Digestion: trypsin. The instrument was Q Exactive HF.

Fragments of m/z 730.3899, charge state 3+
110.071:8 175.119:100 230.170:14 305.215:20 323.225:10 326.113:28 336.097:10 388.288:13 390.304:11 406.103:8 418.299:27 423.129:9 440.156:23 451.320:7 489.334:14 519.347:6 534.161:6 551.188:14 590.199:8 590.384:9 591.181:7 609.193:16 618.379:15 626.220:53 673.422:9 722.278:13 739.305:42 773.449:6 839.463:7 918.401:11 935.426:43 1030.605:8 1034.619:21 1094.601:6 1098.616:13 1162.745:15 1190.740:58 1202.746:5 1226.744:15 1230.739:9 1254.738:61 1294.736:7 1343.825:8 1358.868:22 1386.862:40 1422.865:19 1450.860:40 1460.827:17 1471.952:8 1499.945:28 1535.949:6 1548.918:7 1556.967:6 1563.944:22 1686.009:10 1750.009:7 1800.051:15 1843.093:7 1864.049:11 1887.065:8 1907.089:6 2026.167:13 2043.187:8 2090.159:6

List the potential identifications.
[+304.2071]-IAEM[+15.9949]GK[+304.2071]PVLGENC[+47.9847]R (90%)

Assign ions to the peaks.
  175.119 y1
  326.113 y2
  440.156 y3
  626.220 y5
  739.305 y6
  935.426 y8
  418.299 b1
  489.334 b2
  618.379 b3
  1254.738 b6
  1450.860 b8
  1563.944 b9
  1750.009 b11
  1864.049 b12
  423.129 y3-NH3
  551.188 y4-H2O
  609.193 y5-NH3
  722.278 y6-NH3
  918.401 y8-NH3
  1190.740 b6-CH4SO
  1386.862 b8-CH4SO
  1499.945 b9-CH4SO
  1556.967 b10-CH4SO
  1686.009 b11-CH4SO
  1800.051 b12-CH4SO
  390.304 a1
  590.384 a3
  1226.744 a6
  1422.865 a8
  1535.949 a9
  305.215 whole tag

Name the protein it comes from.
Sodium/calcium exchanger 2 (Slc8a2, P48768), residues 645 to 658.

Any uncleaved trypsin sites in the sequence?
No missed sites.

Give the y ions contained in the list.
y1, y2, y3, y5, y6 and y8.